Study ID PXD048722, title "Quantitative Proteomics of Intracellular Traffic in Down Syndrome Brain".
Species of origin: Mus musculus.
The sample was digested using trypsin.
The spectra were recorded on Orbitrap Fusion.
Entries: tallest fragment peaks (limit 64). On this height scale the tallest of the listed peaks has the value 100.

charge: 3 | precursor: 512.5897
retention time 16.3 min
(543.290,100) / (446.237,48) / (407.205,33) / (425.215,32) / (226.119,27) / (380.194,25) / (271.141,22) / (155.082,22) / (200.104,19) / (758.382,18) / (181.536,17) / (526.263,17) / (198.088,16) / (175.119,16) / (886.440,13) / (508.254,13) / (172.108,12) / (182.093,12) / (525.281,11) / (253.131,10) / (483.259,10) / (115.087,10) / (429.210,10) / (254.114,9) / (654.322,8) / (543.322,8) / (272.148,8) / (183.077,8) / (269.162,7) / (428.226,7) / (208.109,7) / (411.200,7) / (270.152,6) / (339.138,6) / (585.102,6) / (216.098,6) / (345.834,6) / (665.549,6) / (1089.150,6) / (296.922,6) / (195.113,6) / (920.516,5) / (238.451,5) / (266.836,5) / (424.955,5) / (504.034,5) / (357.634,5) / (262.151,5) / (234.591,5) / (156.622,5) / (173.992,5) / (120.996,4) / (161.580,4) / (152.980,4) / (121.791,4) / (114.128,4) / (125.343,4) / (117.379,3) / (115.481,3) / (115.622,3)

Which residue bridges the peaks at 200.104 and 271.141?
The step is 71.037; alanine (A) has residue mass 71.037 and matches it.

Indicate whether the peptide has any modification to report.
Negative.

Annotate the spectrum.
y(1) (175.119) | y(2) (262.151) | y(4) (446.237) | y(5) (543.290) | y(5)²⁺ (272.148) | y(7) (758.382) | y(8) (886.440) | b(2) (200.104) | b(3) (271.141) | b(5) (425.215) | y(4)-H2O (428.226) | y(4)-NH3 (429.210) | y(5)-H2O (525.281) | y(5)-NH3 (526.263) | y(6)-NH3 (654.322) | b(2)-H2O (182.093) | b(2)-NH3 (183.077) | b(3)-H2O (253.131) | b(3)-NH3 (254.114) | b(5)-H2O (407.205) | a(2) (172.108) | internal PG (155.082) | internal PP (195.113) | internal QS-H2O (198.088) | internal QS (216.098) | internal PQ (226.119) | internal PGPQ (380.194) | internal GPQQ (411.200) | internal PGPQQ (508.254)

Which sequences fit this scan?
QAAPGPQQSQPPSSR 99%

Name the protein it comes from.
Protein bassoon (Bsn, O88737), residues 3760 to 3774.